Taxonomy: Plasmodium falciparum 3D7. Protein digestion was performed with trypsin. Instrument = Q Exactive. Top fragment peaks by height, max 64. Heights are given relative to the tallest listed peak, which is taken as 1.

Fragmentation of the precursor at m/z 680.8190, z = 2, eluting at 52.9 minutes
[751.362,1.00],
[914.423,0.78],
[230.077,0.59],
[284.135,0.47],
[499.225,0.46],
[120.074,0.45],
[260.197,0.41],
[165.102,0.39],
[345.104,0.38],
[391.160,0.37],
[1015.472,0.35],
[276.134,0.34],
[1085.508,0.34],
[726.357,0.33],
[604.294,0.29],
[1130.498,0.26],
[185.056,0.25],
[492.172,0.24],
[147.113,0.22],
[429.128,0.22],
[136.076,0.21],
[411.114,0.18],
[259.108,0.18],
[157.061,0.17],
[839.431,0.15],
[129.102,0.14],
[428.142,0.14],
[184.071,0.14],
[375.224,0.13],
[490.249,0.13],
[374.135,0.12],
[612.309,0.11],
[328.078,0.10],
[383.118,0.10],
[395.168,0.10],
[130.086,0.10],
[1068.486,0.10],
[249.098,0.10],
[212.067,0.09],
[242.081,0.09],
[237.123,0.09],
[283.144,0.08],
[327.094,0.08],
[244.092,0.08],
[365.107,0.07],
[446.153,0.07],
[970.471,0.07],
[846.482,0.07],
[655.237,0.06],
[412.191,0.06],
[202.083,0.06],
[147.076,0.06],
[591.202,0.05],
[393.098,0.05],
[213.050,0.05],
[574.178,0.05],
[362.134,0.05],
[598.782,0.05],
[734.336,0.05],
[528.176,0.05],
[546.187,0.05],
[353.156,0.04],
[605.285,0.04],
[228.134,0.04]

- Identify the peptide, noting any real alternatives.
  1. FQDMLNISQHQ: 99%

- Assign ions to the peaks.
  147.076 y1; 259.108 b2-NH3; 276.134 b2; 284.135 y2; 353.156 internal SQH; 374.135 b3-NH3; 391.160 b3; 395.168 y3-NH3; 412.191 y3; 499.225 y4; 598.782 b10-H2O++; 612.309 y5; 726.357 y6; 839.431 y7; 970.471 y8; 1068.486 y9-NH3; 1085.508 y9

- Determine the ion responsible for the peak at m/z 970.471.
  m/z 970.471 is identified as y8, representing the last 8 residues (MLNISQHQ), charge 1+.

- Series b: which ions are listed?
  b2 and b3.